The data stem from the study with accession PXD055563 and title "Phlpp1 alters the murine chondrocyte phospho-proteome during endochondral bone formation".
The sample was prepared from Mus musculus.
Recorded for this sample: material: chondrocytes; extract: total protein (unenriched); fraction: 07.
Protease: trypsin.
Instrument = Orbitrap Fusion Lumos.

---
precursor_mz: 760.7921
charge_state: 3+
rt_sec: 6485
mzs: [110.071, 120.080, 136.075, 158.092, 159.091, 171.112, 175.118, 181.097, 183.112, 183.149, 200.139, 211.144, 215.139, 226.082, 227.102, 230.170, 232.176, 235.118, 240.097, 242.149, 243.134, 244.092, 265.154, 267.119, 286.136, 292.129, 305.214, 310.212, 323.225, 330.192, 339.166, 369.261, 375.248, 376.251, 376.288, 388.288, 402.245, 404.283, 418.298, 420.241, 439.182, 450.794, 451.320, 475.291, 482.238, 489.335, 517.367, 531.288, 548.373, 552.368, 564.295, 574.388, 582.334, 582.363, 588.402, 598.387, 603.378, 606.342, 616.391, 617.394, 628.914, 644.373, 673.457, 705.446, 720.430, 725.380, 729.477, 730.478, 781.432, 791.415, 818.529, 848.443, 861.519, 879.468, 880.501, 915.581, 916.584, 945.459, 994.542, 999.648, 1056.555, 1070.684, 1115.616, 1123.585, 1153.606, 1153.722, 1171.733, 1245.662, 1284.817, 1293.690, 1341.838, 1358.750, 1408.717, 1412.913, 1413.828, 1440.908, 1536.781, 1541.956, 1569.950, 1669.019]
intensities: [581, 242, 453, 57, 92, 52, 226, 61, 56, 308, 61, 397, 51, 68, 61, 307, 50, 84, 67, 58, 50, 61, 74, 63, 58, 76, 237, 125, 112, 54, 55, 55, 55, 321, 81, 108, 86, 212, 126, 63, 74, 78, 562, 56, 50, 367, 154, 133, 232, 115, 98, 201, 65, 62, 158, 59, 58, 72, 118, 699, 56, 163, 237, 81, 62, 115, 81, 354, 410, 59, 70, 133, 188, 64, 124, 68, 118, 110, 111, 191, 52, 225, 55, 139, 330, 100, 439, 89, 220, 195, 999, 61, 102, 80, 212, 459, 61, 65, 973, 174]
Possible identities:
* (+304.21)-K(+304.21)YVATLGVEVHPLVF - 0.99
Calculated mass: 2279.3539 Da | Intensity explained: 35% | Cleavages seen: 12 of 14 | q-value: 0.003 | Source protein: GTP-binding nuclear protein Ran (Ran, P62827) | Residues: 38-52 | Cleavage: one end was not made by the enzyme
Peaks accounted for: 265.154 = y2, 475.291 = y4, 369.261 = b1(2+), 450.794 = b2(2+), 999.648 = b3, 1070.684 = b4, 1171.733 = b5, 1284.817 = b6, 1341.838 = b7, 1440.908 = b8, 1569.950 = b9, 1669.019 = b10, 1153.722 = b5-H2O, 1412.913 = a8, 1541.956 = a9, 310.212 = int PLV, 110.071 = immonium H, 120.080 = immonium F, 136.075 = immonium Y, 305.214 = intact tag